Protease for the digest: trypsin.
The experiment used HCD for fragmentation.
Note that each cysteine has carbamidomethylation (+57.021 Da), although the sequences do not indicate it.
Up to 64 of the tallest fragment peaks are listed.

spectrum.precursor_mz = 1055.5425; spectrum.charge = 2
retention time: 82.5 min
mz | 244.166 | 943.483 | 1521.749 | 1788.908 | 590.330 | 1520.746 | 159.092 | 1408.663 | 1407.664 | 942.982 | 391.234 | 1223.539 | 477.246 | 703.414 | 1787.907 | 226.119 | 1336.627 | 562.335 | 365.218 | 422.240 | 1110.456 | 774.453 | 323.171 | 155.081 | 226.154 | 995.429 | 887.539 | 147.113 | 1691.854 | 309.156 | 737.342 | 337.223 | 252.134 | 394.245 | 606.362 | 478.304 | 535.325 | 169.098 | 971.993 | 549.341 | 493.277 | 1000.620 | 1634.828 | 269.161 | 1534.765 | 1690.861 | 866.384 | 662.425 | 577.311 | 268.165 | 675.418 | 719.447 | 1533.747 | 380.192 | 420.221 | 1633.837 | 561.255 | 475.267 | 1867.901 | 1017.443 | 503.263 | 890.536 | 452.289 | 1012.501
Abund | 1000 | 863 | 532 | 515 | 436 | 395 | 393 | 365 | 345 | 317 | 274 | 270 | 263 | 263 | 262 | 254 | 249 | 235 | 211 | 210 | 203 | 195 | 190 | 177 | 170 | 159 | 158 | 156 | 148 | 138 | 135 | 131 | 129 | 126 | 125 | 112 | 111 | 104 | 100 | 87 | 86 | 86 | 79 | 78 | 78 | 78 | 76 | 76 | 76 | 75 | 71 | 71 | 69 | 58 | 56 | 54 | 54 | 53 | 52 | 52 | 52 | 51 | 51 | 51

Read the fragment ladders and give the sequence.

With m/z 1055.5425 and charge 2+, the precursor has a neutral mass of 2109.070 Da.

y ladder as read from the C-terminus, with water plus a proton (19.018) as the base:
y1 147.113: +128.095 = K
y2 244.166: +97.053 = P
y3 391.234: +147.068 = F
y4 577.311: +186.077 = W
y5 737.342: +160.031 = C(+57.02)
y6 866.384: +129.042 = E
y7 995.429: +129.045 = E
y8 1110.456: +115.027 = D
y9 1223.539: +113.083 = L/I
y10 1336.627: +113.088 = L/I
y11 1407.664: +71.037 = A
y12 1520.746: +113.082 = L/I
y13 1633.837: +113.091 = L/I
y14 1690.861: +57.024 = G
y15 1787.907: +97.046 = P
Last y -> MH+ (whole peptide): 322.17 = an unassigned stretch

Beginning at a proton (1.007), read the b ions from the N-terminus:
b2 169.098: +168.091 = a gap that may be A + P (this step gives no order)
b3 226.119: +57.021 = G
b4 323.171: +97.052 = P
b5 420.221: +97.050 = P
b6 477.246: +57.025 = G
b7 590.330: +113.084 = L/I
b8 703.414: +113.084 = L/I
b9 774.453: +71.039 = A
b10 887.539: +113.086 = L/I
b11 1000.620: +113.081 = L/I

That gives <168.091>GPPGLLALLDEECWFPK; these steps do not settle the rest. L = Leu or Ile.

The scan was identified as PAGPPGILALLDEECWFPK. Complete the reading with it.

PA accounts for the 168.091 gap (calc. 168.090).
Calculated mass 2109.060 Da; observed 2109.070 Da.

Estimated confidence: confident, 99%
Fragment matches:
244.166,y2
1521.749,y12 isotope
1788.908,y15 isotope
590.330,b7
1520.746,y12
159.092,W immonium
1408.663,y11 isotope
1407.664,y11
942.982,y16 2+
391.234,y3
1223.539,y9
477.246,b6
703.414,b8
1787.907,y15
226.119,b3
1336.627,y10
562.335,a7
365.218,int PPGI
1110.456,y8
774.453,b9
323.171,b4
155.081,int GP
226.154,y2-H2O
995.429,y7
887.539,b10
147.113,y1
1691.854,y14 isotope
309.156,int GPPG
737.342,y5
252.134,int GPP
478.304,int PPGIL
169.098,b2
549.341,int PPGILA
1000.620,b11
1634.828,y13 isotope
1690.861,y14
866.384,y6
577.311,y4
268.165,int PGI
675.418,a8
420.221,b5
1633.837,y13
452.289,int PGILA